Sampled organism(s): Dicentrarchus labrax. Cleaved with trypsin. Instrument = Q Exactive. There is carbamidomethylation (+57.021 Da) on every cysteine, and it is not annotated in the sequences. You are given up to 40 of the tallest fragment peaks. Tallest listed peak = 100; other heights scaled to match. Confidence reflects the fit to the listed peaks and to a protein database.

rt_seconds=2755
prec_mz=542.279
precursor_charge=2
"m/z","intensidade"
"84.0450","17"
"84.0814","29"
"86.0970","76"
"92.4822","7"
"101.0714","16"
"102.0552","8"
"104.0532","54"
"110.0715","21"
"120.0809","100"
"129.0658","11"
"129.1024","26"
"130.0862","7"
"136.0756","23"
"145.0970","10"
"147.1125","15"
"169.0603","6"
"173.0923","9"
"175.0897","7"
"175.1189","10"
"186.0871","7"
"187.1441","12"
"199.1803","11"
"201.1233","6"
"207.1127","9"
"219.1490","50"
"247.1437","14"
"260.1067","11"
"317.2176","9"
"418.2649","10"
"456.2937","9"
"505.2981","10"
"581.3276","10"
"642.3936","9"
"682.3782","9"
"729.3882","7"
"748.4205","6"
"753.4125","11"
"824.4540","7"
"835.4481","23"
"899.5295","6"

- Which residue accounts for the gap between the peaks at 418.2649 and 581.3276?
  Taking the difference yields 163.0627, in agreement with tyrosine (Y), residue mass 163.0633.

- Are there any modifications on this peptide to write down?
  No, nothing to report.

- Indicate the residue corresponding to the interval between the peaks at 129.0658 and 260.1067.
  The gap comes to 131.0409. The residue that fits is methionine (M), residue mass 131.0405.

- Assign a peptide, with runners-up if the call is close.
  1) GAMAATYSALK | 99%

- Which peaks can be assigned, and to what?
  imm(L/I) (86.0970), imm(M) (104.0532), imm(K-NH3) (84.0814), y1-H2O (129.1024), imm(Y) (136.0756), a2 (101.0714), y1 (147.1125), y7 (753.4125), b3 (260.1067), b2 (129.0658), y5 (581.3276), y4 (418.2649), y6 (682.3782), y1-NH3 (130.0862), y8 (824.4540)
Probably co-isolated: VFSGSVSTGLK, charge 2, m/z 541.30; its peaks: b2 (247.1437), y3 (317.2176), y5 (505.2981), y8 (748.4205), y9 (835.4481)